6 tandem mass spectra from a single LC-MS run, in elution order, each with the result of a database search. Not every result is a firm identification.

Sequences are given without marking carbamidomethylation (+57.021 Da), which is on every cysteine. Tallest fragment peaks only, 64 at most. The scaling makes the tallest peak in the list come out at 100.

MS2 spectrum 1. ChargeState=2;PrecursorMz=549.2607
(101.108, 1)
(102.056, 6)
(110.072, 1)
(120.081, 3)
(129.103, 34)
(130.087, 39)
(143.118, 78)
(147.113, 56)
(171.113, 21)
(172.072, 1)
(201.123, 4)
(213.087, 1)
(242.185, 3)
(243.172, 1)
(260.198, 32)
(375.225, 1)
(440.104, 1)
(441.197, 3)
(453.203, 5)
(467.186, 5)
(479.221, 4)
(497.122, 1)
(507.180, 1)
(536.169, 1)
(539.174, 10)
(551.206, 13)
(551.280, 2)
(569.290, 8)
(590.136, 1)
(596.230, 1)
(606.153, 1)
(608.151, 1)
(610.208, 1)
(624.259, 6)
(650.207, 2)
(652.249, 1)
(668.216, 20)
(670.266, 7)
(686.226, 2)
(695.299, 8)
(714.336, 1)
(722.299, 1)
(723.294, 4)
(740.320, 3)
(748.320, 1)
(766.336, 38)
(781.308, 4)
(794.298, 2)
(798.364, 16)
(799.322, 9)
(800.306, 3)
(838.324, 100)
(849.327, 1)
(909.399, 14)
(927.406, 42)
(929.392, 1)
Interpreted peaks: {"147.113": "y1", "260.198": "y2", "375.225": "y3", "798.364": "y8", "927.406": "y9", "171.113": "b2", "551.206": "b6", "723.294": "b8", "838.324": "b9", "129.103": "y1-H2O", "130.087": "y1-NH3", "242.185": "y2-H2O", "243.172": "y2-NH3", "909.399": "y9-H2O", "143.118": "a2", "695.299": "a8", "101.108": "immonium K", "102.056": "immonium E"}
Peptide matches:
1) AVEGGDTADIK plus a sodium ion in place of a proton (+21.982 Da), site not determined [highly likely]

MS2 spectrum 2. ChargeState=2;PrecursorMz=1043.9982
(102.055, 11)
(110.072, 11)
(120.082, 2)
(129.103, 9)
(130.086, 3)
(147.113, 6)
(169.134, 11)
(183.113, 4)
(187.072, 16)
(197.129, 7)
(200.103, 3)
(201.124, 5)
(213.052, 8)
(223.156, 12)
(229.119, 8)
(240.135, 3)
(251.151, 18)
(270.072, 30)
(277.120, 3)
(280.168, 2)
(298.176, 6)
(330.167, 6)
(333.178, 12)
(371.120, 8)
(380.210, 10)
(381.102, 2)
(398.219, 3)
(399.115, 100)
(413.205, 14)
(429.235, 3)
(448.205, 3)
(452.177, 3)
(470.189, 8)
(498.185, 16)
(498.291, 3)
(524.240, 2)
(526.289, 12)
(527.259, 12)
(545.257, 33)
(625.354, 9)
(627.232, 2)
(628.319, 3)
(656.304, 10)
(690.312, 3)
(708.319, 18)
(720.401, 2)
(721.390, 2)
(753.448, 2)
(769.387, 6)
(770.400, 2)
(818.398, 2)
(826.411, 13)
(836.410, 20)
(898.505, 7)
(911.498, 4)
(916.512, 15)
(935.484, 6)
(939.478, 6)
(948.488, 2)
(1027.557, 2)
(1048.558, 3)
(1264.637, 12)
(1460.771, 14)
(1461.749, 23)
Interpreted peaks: {"147.113": "y1", "333.178": "y3", "448.205": "y4", "545.257": "y5", "708.319": "y6", "836.410": "y7", "935.484": "y8", "1048.558": "y9", "1264.637": "y11", "1460.771": "y13", "213.052": "b2", "270.072": "b3", "399.115": "b4", "498.185": "b5", "627.232": "b6", "129.103": "y1-H2O", "130.086": "y1-NH3", "690.312": "y6-H2O", "818.398": "y7-H2O", "381.102": "b4-H2O", "371.120": "a4", "470.189": "a5", "169.134": "internal PV-CO", "183.113": "internal VT-H2O", "187.072": "internal GE", "197.129": "internal PV", "201.124": "internal VT", "229.119": "internal EV", "280.168": "internal PVT-H2O", "298.176": "internal PVT", "330.167": "internal TDL", "413.205": "internal PVTD", "429.235": "internal VTDL", "526.289": "internal PVTDL", "625.354": "internal PVTDLV", "102.055": "immonium E"}
Peptide matches:
1) DN[Ammonia-loss]GEVEPVTDLVKYPDGEK [more likely than not]

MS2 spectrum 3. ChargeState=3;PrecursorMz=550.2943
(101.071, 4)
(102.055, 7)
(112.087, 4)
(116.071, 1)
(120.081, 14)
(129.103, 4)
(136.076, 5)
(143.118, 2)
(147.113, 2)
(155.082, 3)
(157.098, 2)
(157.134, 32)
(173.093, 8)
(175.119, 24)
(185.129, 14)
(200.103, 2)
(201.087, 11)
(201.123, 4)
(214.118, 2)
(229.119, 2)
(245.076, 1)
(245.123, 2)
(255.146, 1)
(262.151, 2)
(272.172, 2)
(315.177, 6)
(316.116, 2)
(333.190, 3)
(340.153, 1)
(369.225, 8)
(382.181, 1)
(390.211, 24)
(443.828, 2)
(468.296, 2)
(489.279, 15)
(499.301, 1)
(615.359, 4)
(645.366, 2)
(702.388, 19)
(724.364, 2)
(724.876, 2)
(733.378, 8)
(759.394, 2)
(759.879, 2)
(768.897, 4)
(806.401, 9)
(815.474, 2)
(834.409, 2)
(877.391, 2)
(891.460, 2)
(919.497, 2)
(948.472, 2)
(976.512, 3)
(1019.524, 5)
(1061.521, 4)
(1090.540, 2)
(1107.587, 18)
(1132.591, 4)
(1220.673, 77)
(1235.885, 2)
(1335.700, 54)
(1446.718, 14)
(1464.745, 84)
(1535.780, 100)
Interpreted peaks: none made
Peptide matches: unassigned

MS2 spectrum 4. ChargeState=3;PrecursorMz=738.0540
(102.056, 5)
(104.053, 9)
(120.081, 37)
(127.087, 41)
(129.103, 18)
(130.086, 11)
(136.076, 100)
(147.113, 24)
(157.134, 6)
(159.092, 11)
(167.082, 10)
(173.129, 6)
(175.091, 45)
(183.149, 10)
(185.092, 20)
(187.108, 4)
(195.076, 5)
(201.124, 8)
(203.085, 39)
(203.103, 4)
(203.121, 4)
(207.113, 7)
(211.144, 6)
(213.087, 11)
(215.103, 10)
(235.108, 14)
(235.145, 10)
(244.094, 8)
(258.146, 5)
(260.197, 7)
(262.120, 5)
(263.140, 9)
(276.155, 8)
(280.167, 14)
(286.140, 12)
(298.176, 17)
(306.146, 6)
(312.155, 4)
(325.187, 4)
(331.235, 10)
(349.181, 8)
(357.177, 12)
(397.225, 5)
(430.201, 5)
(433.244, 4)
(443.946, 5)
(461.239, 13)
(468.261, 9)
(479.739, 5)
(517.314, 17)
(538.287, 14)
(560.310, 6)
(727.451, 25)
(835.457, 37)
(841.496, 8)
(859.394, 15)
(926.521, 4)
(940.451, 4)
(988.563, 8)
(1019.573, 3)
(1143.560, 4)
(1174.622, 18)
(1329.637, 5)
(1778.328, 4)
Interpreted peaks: {"147.113": "y1", "276.155": "y2", "538.287": "y4", "835.457": "y7", "1019.573": "y9", "244.094": "b2", "357.177": "b3", "859.394": "b8", "129.103": "y1-H2O", "130.086": "y1-NH3", "258.146": "y2-H2O", "940.451": "b9-H2O", "280.167": "internal LPS-H2O", "298.176": "internal LPS", "306.146": "internal YAA", "461.239": "internal PSIY", "560.310": "internal PSIYV", "102.056": "immonium E", "136.076": "immonium Y"}
Peptide matches:
1) QDLVTCAAVYAALPSIYVEK as its M+1 isotope [highly likely]
Explained intensity: 39%
Cleavages seen: 8 of 19

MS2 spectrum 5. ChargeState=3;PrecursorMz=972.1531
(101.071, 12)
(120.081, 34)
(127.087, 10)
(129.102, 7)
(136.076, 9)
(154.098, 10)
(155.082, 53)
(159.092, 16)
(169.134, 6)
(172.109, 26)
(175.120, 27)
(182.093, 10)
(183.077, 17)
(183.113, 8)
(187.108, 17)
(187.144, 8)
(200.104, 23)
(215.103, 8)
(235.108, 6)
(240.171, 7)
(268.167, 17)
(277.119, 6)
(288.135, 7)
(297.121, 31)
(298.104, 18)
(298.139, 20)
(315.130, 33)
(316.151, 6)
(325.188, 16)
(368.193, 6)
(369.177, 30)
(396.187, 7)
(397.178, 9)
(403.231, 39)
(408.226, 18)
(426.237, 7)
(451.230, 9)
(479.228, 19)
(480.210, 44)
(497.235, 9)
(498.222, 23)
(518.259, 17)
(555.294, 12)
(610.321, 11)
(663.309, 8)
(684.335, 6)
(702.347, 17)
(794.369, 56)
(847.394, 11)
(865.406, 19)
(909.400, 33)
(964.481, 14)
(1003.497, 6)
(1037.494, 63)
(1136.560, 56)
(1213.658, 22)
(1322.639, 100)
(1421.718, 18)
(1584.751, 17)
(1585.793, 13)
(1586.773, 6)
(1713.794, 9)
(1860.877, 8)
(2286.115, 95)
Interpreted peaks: {"175.120": "y1", "403.231": "y3", "518.259": "y4", "794.369": "y6", "909.400": "y7", "1037.494": "y8", "1136.560": "y9", "1322.639": "y10", "1421.718": "y11", "1860.877": "y14", "2286.115": "y19", "200.104": "b2", "315.130": "b3", "702.347": "y11-H2O^2+", "182.093": "b2-H2O", "183.077": "b2-NH3", "297.121": "b3-H2O", "298.104": "b3-NH3", "396.187": "b4-H2O", "497.235": "b5-H2O", "498.222": "b5-NH3", "610.321": "b6-H2O", "101.071": "a1", "172.109": "a2", "127.087": "internal PG-CO", "155.082": "internal PG", "187.108": "internal DV-CO", "215.103": "internal DV", "268.167": "internal LPG", "277.119": "internal FE", "298.139": "internal DVT-H2O", "316.151": "internal DVT", "325.188": "internal PGLG", "426.237": "internal PGLGT", "120.081": "immonium F", "136.076": "immonium Y", "159.092": "immonium W"}
Peptide matches:
1) QADVTLPGLGTFEYVWVKDFEDVER as its M+1 isotope [almost certain]
Explained intensity: 74%
Cleavages seen: 13 of 24

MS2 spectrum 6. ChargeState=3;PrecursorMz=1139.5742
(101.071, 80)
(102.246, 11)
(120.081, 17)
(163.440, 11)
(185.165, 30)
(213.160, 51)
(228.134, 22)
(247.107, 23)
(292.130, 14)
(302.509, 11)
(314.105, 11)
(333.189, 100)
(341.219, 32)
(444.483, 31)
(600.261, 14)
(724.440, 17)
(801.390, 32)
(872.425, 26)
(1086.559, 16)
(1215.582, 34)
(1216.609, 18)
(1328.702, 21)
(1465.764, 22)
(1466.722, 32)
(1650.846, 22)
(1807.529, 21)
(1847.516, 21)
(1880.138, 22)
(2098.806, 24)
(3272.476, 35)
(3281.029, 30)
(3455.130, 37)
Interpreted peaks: {"333.189": "y3", "801.390": "y9", "872.425": "y10", "1086.559": "y12", "1328.702": "y14", "1465.764": "y15", "213.160": "b2", "341.219": "b3", "1216.609": "b23^2+", "185.165": "a2", "228.134": "internal VQ", "292.130": "internal QY", "101.071": "immonium Q", "120.081": "immonium F"}
Peptide matches:
1) IVQYSN[Deamidated]GLSAGADFETILAHIETLAGGAAPDTGR [highly likely]
Explained intensity: 54%
Cleavages seen: 9 of 33

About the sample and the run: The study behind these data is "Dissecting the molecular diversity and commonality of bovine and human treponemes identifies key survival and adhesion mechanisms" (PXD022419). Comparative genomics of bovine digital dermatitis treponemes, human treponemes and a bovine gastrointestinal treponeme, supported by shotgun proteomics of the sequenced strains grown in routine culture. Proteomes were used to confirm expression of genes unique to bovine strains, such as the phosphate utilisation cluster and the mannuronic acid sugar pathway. Experimental condition: material: cell pellet. Protease for the digest: trypsin. Analysis was carried out on Q Exactive.